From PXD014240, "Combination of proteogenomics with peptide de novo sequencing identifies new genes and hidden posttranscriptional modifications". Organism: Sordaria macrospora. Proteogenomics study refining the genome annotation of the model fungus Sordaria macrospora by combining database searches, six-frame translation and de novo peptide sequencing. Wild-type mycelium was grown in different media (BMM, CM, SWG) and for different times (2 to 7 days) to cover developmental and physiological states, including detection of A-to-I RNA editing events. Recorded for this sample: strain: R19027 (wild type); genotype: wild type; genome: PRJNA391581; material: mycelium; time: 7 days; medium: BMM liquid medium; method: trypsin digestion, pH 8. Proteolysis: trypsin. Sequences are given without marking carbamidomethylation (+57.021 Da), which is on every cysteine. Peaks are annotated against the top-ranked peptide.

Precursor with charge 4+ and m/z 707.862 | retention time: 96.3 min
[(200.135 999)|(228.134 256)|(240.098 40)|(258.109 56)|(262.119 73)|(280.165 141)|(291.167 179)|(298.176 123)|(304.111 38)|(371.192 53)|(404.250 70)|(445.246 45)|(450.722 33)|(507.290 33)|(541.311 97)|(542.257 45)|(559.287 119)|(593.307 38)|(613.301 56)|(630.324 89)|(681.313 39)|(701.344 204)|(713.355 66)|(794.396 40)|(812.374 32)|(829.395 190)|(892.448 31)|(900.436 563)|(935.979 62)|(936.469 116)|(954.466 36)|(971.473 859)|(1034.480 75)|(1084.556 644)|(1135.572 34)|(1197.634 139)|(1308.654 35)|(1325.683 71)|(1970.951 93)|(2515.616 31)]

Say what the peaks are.
mz,ion
291.17,y3
404.25,y4
541.31,y5
701.34,y6
829.40,y7
900.44,y8
450.72,y8++
971.47,y9
1084.56,y10
1197.63,y11
1325.68,y12
892.45,y16++
935.98,y17++
228.13,b2
812.37,y7-NH3
1308.65,y12-NH3
507.29,b5-H2O
240.10,internal-EQ-H2O
258.11,internal-EQ
262.12,internal-FN
280.17,internal-LPS-H2O
298.18,internal-LPS
371.19,internal-IEQ
445.25,internal-PSIF
559.29,internal-PSIFN
630.32,internal-PSIFNA

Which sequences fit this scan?
NLPSIFNATSTDIEQLLAAQCHIGSK (0.98)

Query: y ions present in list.
y3, y4, y5, y6, y7, y8, y9, y10, y11, y12, y16 and y17.

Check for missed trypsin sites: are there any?
Zero missed sites.

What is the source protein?
Small ribosomal subunit protein uS2 (RPS0, A0A8S8ZKC6), residues 5 to 30.